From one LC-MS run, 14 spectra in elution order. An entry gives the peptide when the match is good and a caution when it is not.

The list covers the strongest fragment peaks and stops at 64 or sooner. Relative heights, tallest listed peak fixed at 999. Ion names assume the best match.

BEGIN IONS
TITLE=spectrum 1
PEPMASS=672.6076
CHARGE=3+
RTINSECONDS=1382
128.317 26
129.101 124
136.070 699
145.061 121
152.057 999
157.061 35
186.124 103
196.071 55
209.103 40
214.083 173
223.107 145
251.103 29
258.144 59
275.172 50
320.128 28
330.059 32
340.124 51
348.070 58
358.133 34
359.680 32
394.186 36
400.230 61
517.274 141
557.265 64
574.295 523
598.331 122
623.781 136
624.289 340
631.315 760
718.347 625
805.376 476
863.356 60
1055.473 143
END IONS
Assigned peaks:
| m/z | ion |
|---|---|
| 275.172 | y2+ +QK |
| 517.274 | y5+ +GGQ |
| 574.295 | y6+ +G |
| 631.315 | y7+ +G |
| 718.347 | y8+ +S |
| 359.680 | y8++ |
| 805.376 | y9+ +S |
| 1055.473 | y11+ +SY |
| 145.061 | b2+ +GS |
| 129.101 | y1-H2O+ |
| 258.144 | y2-NH3+ |
| 557.265 | y6-NH3+ |
| 394.186 | y9-H2O++ |
| 214.083 | b3-H2O+ |
| 358.133 | b5-H3PO4+ |
| 863.356 | b10-H3PO4+ |
| 209.103 | internal AH |
| 223.107 | internal SY-CO |
| 251.103 | internal SY |
Peptide matches:
1) GSSGS[+79.9663]PAHAESYSSGGGGQQK | 0.65
2) GSS[+79.9663]GSPAHAESYSSGGGGQQK | 0.20

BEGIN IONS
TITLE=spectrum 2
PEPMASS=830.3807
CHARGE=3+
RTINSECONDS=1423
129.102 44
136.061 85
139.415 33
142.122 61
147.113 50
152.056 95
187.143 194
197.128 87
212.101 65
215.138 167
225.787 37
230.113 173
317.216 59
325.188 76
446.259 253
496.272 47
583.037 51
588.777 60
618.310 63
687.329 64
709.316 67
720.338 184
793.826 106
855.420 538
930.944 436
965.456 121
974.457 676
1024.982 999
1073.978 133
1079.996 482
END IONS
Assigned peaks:
| m/z | ion |
|---|---|
| 147.113 | y1+ +K |
| 317.216 | y3+ +GI |
| 446.259 | y4+ +E |
| 618.310 | y6+ +GD |
| 1073.978 | y20++ |
| 215.138 | b2+ +LT |
| 129.102 | y1-H2O+ |
| 687.329 | y7-H3PO4+ |
| 855.420 | y9-H3PO4+ |
| 930.944 | y18-H3PO4++ |
| 974.457 | y19-H3PO4++ |
| 1024.982 | y20-H3PO4++ |
| 197.128 | b2-H2O+ |
| 325.188 | b3-H2O+ |
| 187.143 | a2+ |
| 212.101 | internal TQ-H2O |
| 230.113 | internal TQ |
Peptide matches:
1) LTQTSGQSTHTHKEPAS[+79.9663]GDEGIK | 0.90

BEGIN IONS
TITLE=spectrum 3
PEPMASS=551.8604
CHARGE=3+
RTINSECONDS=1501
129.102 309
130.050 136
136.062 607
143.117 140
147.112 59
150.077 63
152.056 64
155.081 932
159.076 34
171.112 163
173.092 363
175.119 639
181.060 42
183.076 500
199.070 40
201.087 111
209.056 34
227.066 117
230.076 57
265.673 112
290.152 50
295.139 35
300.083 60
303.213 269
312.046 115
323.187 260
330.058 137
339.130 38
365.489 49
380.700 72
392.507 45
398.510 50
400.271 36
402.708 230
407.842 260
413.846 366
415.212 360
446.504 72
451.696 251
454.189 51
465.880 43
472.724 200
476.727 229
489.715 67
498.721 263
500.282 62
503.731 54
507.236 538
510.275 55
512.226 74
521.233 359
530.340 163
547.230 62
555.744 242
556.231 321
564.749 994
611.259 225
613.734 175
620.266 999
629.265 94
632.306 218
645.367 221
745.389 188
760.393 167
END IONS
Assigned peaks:
| m/z | ion |
|---|---|
| 175.119 | y1+ +R |
| 303.213 | y2+ +K |
| 530.340 | y4+ +NI |
| 265.673 | y4++ |
| 645.367 | y5+ +D |
| 323.187 | y5++ |
| 760.393 | y6+ +D |
| 380.700 | y6++ |
| 201.087 | b2+ +EA |
| 415.212 | y7-H3PO4++ |
| 472.724 | y8-H3PO4++ |
| 613.734 | y10-H3PO4++ |
| 183.076 | b2-H2O+ |
| 173.092 | a2+ |
Peptide matches:
1) EAEDS[+79.9663]DS[+79.9663]DDNIKR | 0.99

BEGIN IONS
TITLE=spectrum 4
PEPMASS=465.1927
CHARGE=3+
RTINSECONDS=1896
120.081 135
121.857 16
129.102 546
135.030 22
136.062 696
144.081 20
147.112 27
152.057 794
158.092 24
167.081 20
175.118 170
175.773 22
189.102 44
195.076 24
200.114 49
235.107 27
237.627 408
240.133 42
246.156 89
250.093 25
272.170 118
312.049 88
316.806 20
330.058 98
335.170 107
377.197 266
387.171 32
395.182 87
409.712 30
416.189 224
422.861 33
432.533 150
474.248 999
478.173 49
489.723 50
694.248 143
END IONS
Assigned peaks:
| m/z | ion |
|---|---|
| 175.118 | y1+ +R |
| 246.156 | y2+ +A |
| 377.197 | y3+ +M |
| 189.102 | y3++ |
| 474.248 | y4+ +P |
| 237.627 | y4++ |
| 409.712 | y7++ +SEK |
| 489.723 | y8++ +C[+57.0215] |
| 235.107 | b2+ +SF |
| 158.092 | y1-NH3+ |
| 478.173 | b4-H3PO4+ |
| 694.248 | b6-H3PO4+ |
| 432.533 | parent-H3PO4+++ |
| 120.081 | imm. F |
Peptide matches:
1) SFT[+79.9663]C[+57.0215]SEKPMAR | 0.70
2) S[+79.9663]FTC[+57.0215]SEKPMAR | 0.25

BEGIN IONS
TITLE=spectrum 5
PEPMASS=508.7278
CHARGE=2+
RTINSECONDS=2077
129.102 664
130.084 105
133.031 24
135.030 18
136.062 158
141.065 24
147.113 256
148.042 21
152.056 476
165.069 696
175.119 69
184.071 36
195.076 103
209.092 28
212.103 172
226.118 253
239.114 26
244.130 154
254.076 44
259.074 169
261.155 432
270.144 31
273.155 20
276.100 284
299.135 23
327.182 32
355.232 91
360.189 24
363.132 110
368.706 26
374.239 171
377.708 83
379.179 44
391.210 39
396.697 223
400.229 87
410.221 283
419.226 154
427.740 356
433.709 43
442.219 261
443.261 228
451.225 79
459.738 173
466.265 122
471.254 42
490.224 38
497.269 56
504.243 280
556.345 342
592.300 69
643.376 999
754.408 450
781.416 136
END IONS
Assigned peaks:
| m/z | ion |
|---|---|
| 147.113 | y1+ +K |
| 261.155 | y2+ +N |
| 374.239 | y3+ +L |
| 276.100 | b2+ +M[+15.9949]Q |
| 363.132 | b3+ +S |
| 129.102 | y1-H2O+ |
| 130.084 | y1-NH3+ |
| 244.130 | y2-NH3+ |
| 443.261 | y4-H3PO4+ |
| 556.345 | y5-H3PO4+ |
| 643.376 | y6-H3PO4+ |
| 212.103 | b2-CH4SO+ |
| 259.074 | b2-NH3+ |
| 299.135 | b3-CH4SO+ |
| 459.738 | parent-H3PO4++ |
Peptide matches:
1) M[+15.9949]QSLS[+79.9663]LNK | 0.98

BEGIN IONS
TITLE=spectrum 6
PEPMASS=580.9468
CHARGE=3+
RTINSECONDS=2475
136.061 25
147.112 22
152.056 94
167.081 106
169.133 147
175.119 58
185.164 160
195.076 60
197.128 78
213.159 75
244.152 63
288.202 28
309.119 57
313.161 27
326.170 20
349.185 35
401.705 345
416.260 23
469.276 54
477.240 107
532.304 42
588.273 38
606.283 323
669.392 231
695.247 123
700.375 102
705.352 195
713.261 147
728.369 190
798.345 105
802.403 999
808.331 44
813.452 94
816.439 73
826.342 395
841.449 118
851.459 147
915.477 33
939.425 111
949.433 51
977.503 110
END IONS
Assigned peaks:
| m/z | ion |
|---|---|
| 175.119 | y1+ +R |
| 349.185 | y3+ +SS |
| 477.240 | y4+ +Q |
| 606.283 | y5+ +E |
| 705.352 | y6+ +V |
| 802.403 | y7+ +P |
| 401.705 | y7++ |
| 713.261 | b7+ |
| 826.342 | b8+ +L |
| 939.425 | b9+ +L |
| 588.273 | y5-H2O+ |
| 313.161 | b3-H3PO4+ |
| 695.247 | b7-H2O+ |
| 728.369 | b8-H3PO4+ |
| 808.331 | b8-H2O+ |
| 841.449 | b9-H3PO4+ |
| 798.345 | a8+ |
| 169.133 | internal PV-CO |
| 197.128 | internal PV |
| 326.170 | internal PVE |
Peptide matches:
1) RSS[+79.9663]GTSGLLPVEQSSR | 0.35
2) RS[+79.9663]SGTSGLLPVEQSSR | 0.35
3) RSSGT[+79.9663]SGLLPVEQSSR | 0.20
4) RSSGTS[+79.9663]GLLPVEQSSR | 0.05

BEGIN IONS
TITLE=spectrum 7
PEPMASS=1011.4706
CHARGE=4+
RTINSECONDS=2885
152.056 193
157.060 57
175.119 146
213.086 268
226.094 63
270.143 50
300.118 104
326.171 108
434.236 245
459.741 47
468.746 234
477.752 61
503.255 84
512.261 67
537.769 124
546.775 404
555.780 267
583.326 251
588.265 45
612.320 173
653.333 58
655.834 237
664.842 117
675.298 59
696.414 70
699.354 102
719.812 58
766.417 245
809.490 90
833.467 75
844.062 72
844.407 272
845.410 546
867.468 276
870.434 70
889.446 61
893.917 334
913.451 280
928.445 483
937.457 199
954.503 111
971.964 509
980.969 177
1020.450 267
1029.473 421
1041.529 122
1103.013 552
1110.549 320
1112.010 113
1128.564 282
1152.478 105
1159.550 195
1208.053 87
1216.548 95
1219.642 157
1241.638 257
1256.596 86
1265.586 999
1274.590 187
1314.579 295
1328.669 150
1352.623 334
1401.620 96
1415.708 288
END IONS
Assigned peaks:
| m/z | ion |
|---|---|
| 175.119 | y1+ +R |
| 583.326 | y5+ |
| 696.414 | y6+ +I |
| 833.467 | y7+ +H |
| 1219.642 | y10+ +KEE |
| 845.410 | y14++ |
| 1314.579 | y22++ |
| 1401.620 | y24++ +SS |
| 653.333 | b6+ |
| 766.417 | b7+ +L |
| 867.468 | b8+ +T |
| 434.236 | b8++ |
| 954.503 | b9+ +S |
| 477.752 | b9++ |
| 1041.529 | b10+ +S |
| 1128.564 | b11+ +S |
| 1241.638 | b12+ +L |
| 1328.669 | b13+ +S |
| 664.842 | b13++ |
| 1415.708 | b14+ +S |
| 537.769 | y9-NH3++ |
| 928.445 | y16-H3PO4++ |
| 971.964 | y17-H3PO4++ |
| 1029.473 | y18-H3PO4++ |
| 1103.013 | y19-H3PO4++ |
| 1159.550 | y20-H3PO4++ |
| 1265.586 | y22-H3PO4++ |
| 1352.623 | y24-H3PO4++ |
| 937.457 | b9-NH3+ |
| 468.746 | b9-H2O++ |
| 512.261 | b10-H2O++ |
| 1110.549 | b11-H2O+ |
| 555.780 | b11-H2O++ |
| 612.320 | b12-H2O++ |
| 655.834 | b13-H2O++ |
| 699.354 | b14-H2O++ |
| 213.086 | internal PD |
| 300.118 | internal SPD |
| 326.171 | internal PDI |
| 588.265 | internal PDIFD |
| 675.298 | internal PDIFDS |
Peptide matches:
1) RPPSQSLTSSSLSSPDIFDSPS[+79.9663]PEEDKEEHISLAHR | 0.70
2) RPPSQSLTSSSLSSPDIFDS[+79.9663]PSPEEDKEEHISLAHR | 0.25

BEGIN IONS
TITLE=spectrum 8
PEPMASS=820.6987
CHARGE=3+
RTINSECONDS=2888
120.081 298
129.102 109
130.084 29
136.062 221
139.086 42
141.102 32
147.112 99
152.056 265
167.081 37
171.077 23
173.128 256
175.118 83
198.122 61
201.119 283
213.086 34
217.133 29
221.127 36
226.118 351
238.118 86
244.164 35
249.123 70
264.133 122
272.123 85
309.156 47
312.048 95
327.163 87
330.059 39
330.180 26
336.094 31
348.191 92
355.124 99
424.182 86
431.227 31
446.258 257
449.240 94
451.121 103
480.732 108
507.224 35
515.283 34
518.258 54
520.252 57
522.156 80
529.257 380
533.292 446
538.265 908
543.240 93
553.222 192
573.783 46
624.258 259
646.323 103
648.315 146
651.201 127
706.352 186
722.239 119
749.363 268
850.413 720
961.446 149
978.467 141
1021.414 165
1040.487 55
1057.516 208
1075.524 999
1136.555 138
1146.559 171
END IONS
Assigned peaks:
| m/z | ion |
|---|---|
| 147.112 | y1+ +K |
| 446.258 | y4+ +PTT |
| 533.292 | y5+ +S |
| 648.315 | y6+ +D |
| 749.363 | y7+ +T |
| 850.413 | y8+ +T |
| 978.467 | y9+ +Q |
| 1075.524 | y10+ +P |
| 538.265 | y10++ |
| 1146.559 | y11+ +A |
| 573.783 | y11++ |
| 348.191 | b3+ +SLF |
| 449.240 | b4+ +T |
| 129.102 | y1-H2O+ |
| 130.084 | y1-NH3+ |
| 515.283 | y5-H2O+ |
| 961.446 | y9-NH3+ |
| 480.732 | y9-H2O++ |
| 1057.516 | y10-H2O+ |
| 529.257 | y10-H2O++ |
| 330.180 | b3-H2O+ |
| 431.227 | b4-H2O+ |
| 518.258 | b5-H3PO4+ |
| 646.323 | b6-H3PO4+ |
| 173.128 | a2+ |
| 198.122 | internal QP-CO |
| 221.127 | internal FT-CO |
| 226.118 | internal QP |
| 249.123 | internal FT |
| 272.123 | internal AEA |
| 309.156 | internal PQT-H2O |
| 327.163 | internal PQT |
| 543.240 | internal PQTTD |
| 120.081 | imm. F |
Peptide matches:
1) SLFTS[+79.9663]QPSGEAEAPQTTDSPTTK | 0.50
2) SLFTSQPS[+79.9663]GEAEAPQTTDSPTTK | 0.45

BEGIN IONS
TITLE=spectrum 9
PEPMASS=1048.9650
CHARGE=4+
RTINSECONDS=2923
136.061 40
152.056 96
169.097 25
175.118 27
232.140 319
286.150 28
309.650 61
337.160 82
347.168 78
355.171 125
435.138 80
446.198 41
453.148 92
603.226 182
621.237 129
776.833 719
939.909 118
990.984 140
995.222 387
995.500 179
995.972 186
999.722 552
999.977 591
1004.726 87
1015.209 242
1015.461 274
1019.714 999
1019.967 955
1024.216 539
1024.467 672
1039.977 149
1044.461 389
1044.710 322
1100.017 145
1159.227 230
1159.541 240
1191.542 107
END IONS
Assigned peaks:
| m/z | ion |
|---|---|
| 175.118 | y1+ +R |
| 232.140 | y2+ +G |
| 347.168 | y3+ +D |
| 309.650 | y5++ +RD |
| 446.198 | y8++ +TGD |
| 776.833 | y15++ |
| 1191.542 | y35+++ |
| 286.150 | b2+ +ER |
| 453.148 | b3+ +S[+79.9663] |
| 621.237 | b5+ +PA |
| 939.909 | y19-H3PO4++ |
| 355.171 | b3-H3PO4+ |
| 435.138 | b3-H2O+ |
| 603.226 | b5-H2O+ |
| 1100.017 | b21-H2O++ |
| 1024.467 | parent-H3PO4++++ |
| 1044.461 | parent-H2O++++ |
| 1044.710 | parent-NH3++++ |
Peptide matches:
1) ERS[+79.9663]PAPPPPAVFPAARPEPGDGLSS[+79.9663]PAGGSYETGDRDDGR | 0.80
2) ERS[+79.9663]PAPPPPAVFPAARPEPGDGLS[+79.9663]SPAGGSYETGDRDDGR | 0.10

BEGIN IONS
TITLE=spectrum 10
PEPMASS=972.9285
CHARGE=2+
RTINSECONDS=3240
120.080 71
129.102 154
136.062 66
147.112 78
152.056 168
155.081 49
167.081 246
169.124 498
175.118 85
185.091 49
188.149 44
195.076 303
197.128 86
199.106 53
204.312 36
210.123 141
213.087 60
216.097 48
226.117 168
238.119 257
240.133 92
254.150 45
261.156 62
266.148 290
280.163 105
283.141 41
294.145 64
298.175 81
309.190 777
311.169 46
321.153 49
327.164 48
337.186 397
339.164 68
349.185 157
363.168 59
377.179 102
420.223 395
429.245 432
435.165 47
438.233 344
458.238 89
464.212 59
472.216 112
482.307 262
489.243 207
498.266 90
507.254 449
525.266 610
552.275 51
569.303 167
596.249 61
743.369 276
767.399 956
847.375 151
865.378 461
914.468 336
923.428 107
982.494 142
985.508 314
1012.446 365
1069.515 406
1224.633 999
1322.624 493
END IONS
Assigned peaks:
| m/z | ion |
|---|---|
| 147.112 | y1+ +K |
| 261.156 | y2+ +N |
| 429.245 | y4+ +PA |
| 596.249 | y5+ +S[+79.9663] |
| 865.378 | y8+ +PTA |
| 1012.446 | y9+ +F |
| 1322.624 | y13+ |
| 435.165 | b4+ |
| 129.102 | y1-H2O+ |
| 498.266 | y5-H3PO4+ |
| 569.303 | y6-H3PO4+ |
| 767.399 | y8-H3PO4+ |
| 847.375 | y8-H2O+ |
| 914.468 | y9-H3PO4+ |
| 985.508 | y10-H3PO4+ |
| 1224.633 | y13-H3PO4+ |
| 238.119 | b3-H3PO4+ |
| 337.186 | b4-H3PO4+ |
| 438.233 | b5-H3PO4+ |
| 525.266 | b6-H3PO4+ |
| 982.494 | b11-H3PO4+ |
| 167.081 | internal SP-H2O |
| 185.091 | internal SP |
| 197.128 | internal PV |
| 199.106 | internal PT |
| 240.133 | internal PAA |
| 280.163 | internal PVT-H2O |
| 283.141 | internal PAN |
| 298.175 | internal PVT |
| 311.169 | internal PAAA |
| 327.164 | internal SPAA |
| 458.238 | internal PAAAF |
| 120.080 | imm. F |
Peptide matches:
1) AS[+79.9663]PVTSPAAAFPTAS[+79.9663]PANK | 0.95

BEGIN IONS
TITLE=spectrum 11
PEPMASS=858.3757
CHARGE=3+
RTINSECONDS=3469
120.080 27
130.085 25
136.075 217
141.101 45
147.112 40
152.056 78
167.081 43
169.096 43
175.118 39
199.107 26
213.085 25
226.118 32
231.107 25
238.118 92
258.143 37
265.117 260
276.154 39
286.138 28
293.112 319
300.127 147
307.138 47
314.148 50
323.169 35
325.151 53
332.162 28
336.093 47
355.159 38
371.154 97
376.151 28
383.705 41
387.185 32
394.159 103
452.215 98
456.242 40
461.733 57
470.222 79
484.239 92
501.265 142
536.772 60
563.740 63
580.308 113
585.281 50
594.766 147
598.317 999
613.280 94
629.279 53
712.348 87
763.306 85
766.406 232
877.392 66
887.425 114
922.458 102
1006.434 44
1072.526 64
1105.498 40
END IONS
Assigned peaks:
| m/z | ion |
|---|---|
| 147.112 | y1+ +K |
| 276.154 | y2+ +E |
| 501.265 | y4+ +PQ |
| 598.317 | y5+ +P |
| 766.406 | y7+ +PA |
| 383.705 | y7++ |
| 594.766 | y11++ |
| 293.112 | b2+ +YE |
| 394.159 | b3+ +T |
| 877.392 | b8+ |
| 1006.434 | b9+ +E |
| 1105.498 | b10+ +V |
| 130.085 | y1-NH3+ |
| 258.143 | y2-H2O+ |
| 387.185 | y3-NH3+ |
| 484.239 | y4-NH3+ |
| 580.308 | y5-H2O+ |
| 922.458 | y9-H3PO4+ |
| 461.733 | y9-H3PO4++ |
| 629.279 | y12-H3PO4++ |
| 376.151 | b3-H2O+ |
| 265.117 | a2+ |
| 141.101 | internal PA-CO |
| 169.096 | internal PA |
| 199.107 | internal TP |
| 226.118 | internal PQ |
| 286.138 | internal TPS |
| 323.169 | internal PPQ |
| 336.093 | internal S[+79.9663]PA |
| 355.159 | internal PQE |
| 371.154 | internal PSDA |
| 452.215 | internal PPQE |
| 613.280 | internal PSDAIE |
| 136.075 | imm. Y |
Peptide matches:
1) YETPSDAIEVIS[+79.9663]PASS[+79.9663]PAPPQEK | 0.80
2) YETPSDAIEVIS[+79.9663]PAS[+79.9663]SPAPPQEK | 0.15

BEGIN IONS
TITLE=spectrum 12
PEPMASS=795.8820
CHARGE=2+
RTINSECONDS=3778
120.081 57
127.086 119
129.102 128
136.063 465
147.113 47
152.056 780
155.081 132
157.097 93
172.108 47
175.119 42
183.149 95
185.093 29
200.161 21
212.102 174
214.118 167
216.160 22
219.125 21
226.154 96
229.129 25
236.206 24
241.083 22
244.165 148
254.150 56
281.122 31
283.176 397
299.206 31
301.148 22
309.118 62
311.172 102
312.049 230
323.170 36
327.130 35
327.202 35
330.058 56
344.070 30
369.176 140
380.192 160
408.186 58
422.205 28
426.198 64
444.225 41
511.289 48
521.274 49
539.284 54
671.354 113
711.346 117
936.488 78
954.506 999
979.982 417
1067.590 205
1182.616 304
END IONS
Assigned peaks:
| m/z | ion |
|---|---|
| 147.113 | y1+ +K |
| 244.165 | y2+ +P |
| 155.081 | b2+ +GP |
| 212.102 | b3+ +G |
| 311.172 | b4+ +V |
| 426.198 | b5+ +D |
| 539.284 | b6+ +L |
| 936.488 | b10+ |
| 129.102 | y1-H2O+ |
| 226.154 | y2-H2O+ |
| 444.225 | y4-H3PO4+ |
| 671.354 | y6-H3PO4+ |
| 954.506 | y9-H3PO4+ |
| 1067.590 | y10-H3PO4+ |
| 1182.616 | y11-H3PO4+ |
| 408.186 | b5-H2O+ |
| 521.274 | b6-H2O+ |
| 127.086 | a2+ |
| 283.176 | a4+ |
| 511.289 | a6+ |
| 254.150 | internal PGV |
| 301.148 | internal SVN |
| 327.202 | internal VNL |
| 369.176 | internal PGVD |
Peptide matches:
1) GPGVDLPSVNLS[+79.9663]MPK | 0.99

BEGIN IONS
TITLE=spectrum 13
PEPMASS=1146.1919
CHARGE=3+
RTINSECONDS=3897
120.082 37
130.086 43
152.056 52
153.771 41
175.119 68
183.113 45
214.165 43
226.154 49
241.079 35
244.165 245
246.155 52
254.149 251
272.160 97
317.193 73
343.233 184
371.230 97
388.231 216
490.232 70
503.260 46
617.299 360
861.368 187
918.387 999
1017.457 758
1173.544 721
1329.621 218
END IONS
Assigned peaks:
| m/z | ion |
|---|---|
| 175.119 | y1+ +R |
| 246.155 | y2+ +A |
| 317.193 | y3+ +A |
| 388.231 | y4+ +A |
| 503.260 | y5+ +D |
| 617.299 | y6+ +N |
| 861.368 | y8+ +ED |
| 918.387 | y9+ +G |
| 1017.457 | y10+ +V |
| 1173.544 | y12+ +GV |
| 1329.621 | y14+ +GV |
| 272.160 | b3+ +VTA |
| 371.230 | b4+ +V |
| 183.113 | b2-H2O+ |
| 254.149 | b3-H2O+ |
| 244.165 | a3+ |
| 343.233 | a4+ |
Peptide matches:
1) VTAVPVS[+79.9663]AADSTEELAEVEEGVGVVGEDNDAAAR | 0.40
2) VTAVPVSAADS[+79.9663]TEELAEVEEGVGVVGEDNDAAAR | 0.30
3) VTAVPVSAADST[+79.9663]EELAEVEEGVGVVGEDNDAAAR | 0.15

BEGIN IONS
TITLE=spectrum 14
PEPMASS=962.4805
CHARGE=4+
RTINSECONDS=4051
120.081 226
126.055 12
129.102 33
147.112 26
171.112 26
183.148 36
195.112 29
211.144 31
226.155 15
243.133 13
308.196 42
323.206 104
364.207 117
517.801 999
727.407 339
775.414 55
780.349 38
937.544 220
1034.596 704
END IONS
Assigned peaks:
| m/z | ion |
|---|---|
| 147.112 | y1+ +K |
| 727.407 | y8+ |
| 364.207 | y8++ |
| 937.544 | y10+ +PL |
| 1034.596 | y11+ +P |
| 517.801 | y11++ |
| 780.349 | b7+ |
| 129.102 | y1-H2O+ |
| 171.112 | internal LG |
| 183.148 | internal PL-CO |
| 195.112 | internal PP |
| 211.144 | internal PL |
| 226.155 | internal PK |
| 243.133 | internal EL |
| 308.196 | internal PPL |
| 323.206 | internal PPK |
| 120.081 | imm. F |
Peptide matches:
1) FTSSQTQSPTPPKPPS[+79.9663]PSFELGLSSFPPLPGAAGNLK | 0.20
2) FTSSQTQS[+79.9663]PTPPKPPSPSFELGLSSFPPLPGAAGNLK | 0.15
3) FTSSQTQSPT[+79.9663]PPKPPSPSFELGLSSFPPLPGAAGNLK | 0.10
4) FTSSQTQSPTPPKPPSPSFELGLS[+79.9663]SFPPLPGAAGNLK | 0.05

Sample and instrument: Sample: Homo sapiens. The sample: material: cancer cell line. Digestion enzyme: trypsin. Which instrument? Q Exactive Plus.